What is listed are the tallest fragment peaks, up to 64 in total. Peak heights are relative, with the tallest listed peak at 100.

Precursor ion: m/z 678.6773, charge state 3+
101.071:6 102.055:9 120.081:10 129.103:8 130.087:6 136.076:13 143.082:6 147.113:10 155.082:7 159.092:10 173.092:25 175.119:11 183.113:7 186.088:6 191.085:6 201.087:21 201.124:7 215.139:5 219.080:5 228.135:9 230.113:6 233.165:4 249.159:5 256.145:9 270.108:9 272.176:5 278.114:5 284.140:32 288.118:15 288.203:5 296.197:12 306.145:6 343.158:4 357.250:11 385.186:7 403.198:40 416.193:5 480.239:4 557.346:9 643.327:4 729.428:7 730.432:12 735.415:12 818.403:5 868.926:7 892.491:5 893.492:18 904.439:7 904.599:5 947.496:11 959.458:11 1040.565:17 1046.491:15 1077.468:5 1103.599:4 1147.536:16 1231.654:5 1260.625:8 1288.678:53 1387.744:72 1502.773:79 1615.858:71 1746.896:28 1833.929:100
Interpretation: AESMLDVGQRPDAALSFAR
Match probability: 90%
Not ruled out: -
Modified residues: none
Calculated mass: 2033.0000 Da
Explained intensity: 61%
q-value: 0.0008
Protein match: Uncharacterized protein (Tb09.160.5670, Q38EI1)
Organism: Trypanosoma brucei
Precursor neutral mass: 2033.010 Da
Residues the ladder does not order: A1-E2, P11-D12, A13-A18
Identified fragments:
imm(Q) 101.07
imm(E) 102.06
imm(F) 120.08
int AA 143.08
a2 173.09
y1 175.12
int LS-H2O 183.11
int GQ 186.09
int SM-CO 191.09
b2 201.09
int LS 201.12
int SM 219.08
b3-H2O 270.11
b3 288.12
int SFA 306.15
y7 735.42
y9 947.50
y10 1103.60
y11 1231.65
y12 1288.68
y13 1387.74
y14 1502.77
y15 1615.86
y16 1746.90
y17 1833.93

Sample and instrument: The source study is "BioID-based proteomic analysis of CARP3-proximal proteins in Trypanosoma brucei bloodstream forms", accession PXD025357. The sample comes from Trypanosoma brucei. Proteins were digested with trypsin. Acquisition instrument: Q Exactive. Note that fragments of known charge are reported as if singly charged.